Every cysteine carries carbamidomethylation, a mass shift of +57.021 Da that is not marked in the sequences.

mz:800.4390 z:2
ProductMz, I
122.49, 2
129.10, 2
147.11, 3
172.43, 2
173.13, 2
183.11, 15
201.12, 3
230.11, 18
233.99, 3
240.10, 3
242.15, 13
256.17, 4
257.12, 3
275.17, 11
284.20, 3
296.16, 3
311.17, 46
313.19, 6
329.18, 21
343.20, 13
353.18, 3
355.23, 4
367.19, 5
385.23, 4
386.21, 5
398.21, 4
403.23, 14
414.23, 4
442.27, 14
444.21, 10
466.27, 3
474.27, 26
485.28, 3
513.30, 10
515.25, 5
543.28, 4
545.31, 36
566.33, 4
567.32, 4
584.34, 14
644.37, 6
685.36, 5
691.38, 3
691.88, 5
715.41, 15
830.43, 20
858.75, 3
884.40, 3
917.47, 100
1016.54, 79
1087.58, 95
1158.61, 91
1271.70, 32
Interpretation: VTQLAAVSDAVAAQGAK, probability 0.99
Modified residues: none
Chemical formula: C68H118N20O24
Calculated mass: 1598.8628 Da
Mass error: +0.4 ppm
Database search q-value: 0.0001
Protein: Dynein heavy chain, cytoplasmic (LOC113503403, A0A7E5WLB6)
Location: 4486-4502
Residues the ladder does not order: V1-T2, G15-A16
What each peak is: 129.10 = y1-H2O, 147.11 = y1, 173.13 = a2, 183.11 = b2-H2O, 201.12 = b2, 230.11 = int(TQ), 242.15 = int(QL), 256.17 = int(LAA), 257.12 = int(AQG), 275.17 = y3, 311.17 = b3-H2O, 313.19 = int(QLA), 329.18 = b3, 343.20 = int(TQL), 355.23 = int(LAAV), 386.21 = y4-NH3, 403.23 = y4, 414.23 = int(TQLA), 442.27 = b4, 474.27 = y5, 513.30 = b5, 545.31 = y6, 566.33 = b6-H2O, 567.32 = b6-NH3, 584.34 = b6, 644.37 = y7, 691.38 = y15-H2O^2+, 691.88 = y15-NH3^2+, 715.41 = y8, 830.43 = y9, 917.47 = y10, 1016.54 = y11, 1087.58 = y12, 1158.61 = y13, 1271.70 = y14

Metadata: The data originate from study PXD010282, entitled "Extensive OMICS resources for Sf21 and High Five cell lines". The study's record names Spodoptera frugiperda and Trichoplusia ni. Experimental condition: strain: High Five; material: cells; extract: tryptic peptides, high pH reversed-phase prefractionated; method: MaxQuant Andromeda peak list, HCD FTMS. Proteins were cut into peptides with trypsin. Fragments with a clear isotope pattern were recalculated as singly charged ions.